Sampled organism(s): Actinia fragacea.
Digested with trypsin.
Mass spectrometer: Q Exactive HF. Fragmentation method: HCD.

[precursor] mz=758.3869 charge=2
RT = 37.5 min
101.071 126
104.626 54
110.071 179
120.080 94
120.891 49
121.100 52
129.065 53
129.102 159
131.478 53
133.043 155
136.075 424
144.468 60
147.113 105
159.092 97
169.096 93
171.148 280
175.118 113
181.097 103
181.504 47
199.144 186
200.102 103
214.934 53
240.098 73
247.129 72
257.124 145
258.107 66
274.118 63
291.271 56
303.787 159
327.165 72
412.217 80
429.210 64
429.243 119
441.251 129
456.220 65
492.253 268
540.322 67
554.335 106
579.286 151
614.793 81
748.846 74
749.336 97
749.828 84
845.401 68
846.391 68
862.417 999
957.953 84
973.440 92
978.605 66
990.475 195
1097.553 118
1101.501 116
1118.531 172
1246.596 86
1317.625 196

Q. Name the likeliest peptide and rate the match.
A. VVAQQQPWSPYGR
Confidence: firm
Could also be: none

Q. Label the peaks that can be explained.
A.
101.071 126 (imm(Q))
104.626 54 (?)
110.071 179 (?)
120.080 94 (?)
120.891 49 (?)
121.100 52 (?)
129.065 53 (?)
129.102 159 (?)
131.478 53 (?)
133.043 155 (?)
136.075 424 (imm(Y))
144.468 60 (?)
147.113 105 (?)
159.092 97 (imm(W))
169.096 93 (?)
171.148 280 (a2)
175.118 113 (y1)
181.097 103 (?)
181.504 47 (?)
199.144 186 (b2)
200.102 103 (internal AQ)
214.934 53 (?)
240.098 73 (?)
247.129 72 (?)
257.124 145 (internal QQ)
258.107 66 (?)
274.118 63 (internal WS)
291.271 56 (?)
303.787 159 (?)
327.165 72 (?)
412.217 80 (?)
429.210 64 (?)
429.243 119 (?)
441.251 129 (?)
456.220 65 (internal AQQQ)
492.253 268 (y4)
540.322 67 (?)
554.335 106 (?)
579.286 151 (y5)
614.793 81 (y10-H2O++)
748.846 74 (?)
749.336 97 (?)
749.828 84 (?)
845.401 68 (?)
846.391 68 (?)
862.417 999 (y7)
957.953 84 (?)
973.440 92 (y8-NH3)
978.605 66 (?)
990.475 195 (y8)
1097.553 118 (?)
1101.501 116 (y9-NH3)
1118.531 172 (y9)
1246.596 86 (y10)
1317.625 196 (y11)

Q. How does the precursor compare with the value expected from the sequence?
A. The expected m/z is 758.3888, making the error -2.5 ppm.

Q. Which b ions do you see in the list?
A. b2.

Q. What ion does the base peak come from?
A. The ion at m/z 862.417 is y7, corresponding to the last 7 residues (PWSPYGR), charge 1+.

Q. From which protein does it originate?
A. Uncharacterized protein LOC116293536 (LOC116293536, A0A6P8HW66, Actinia tenebrosa), residues 1274 to 1286.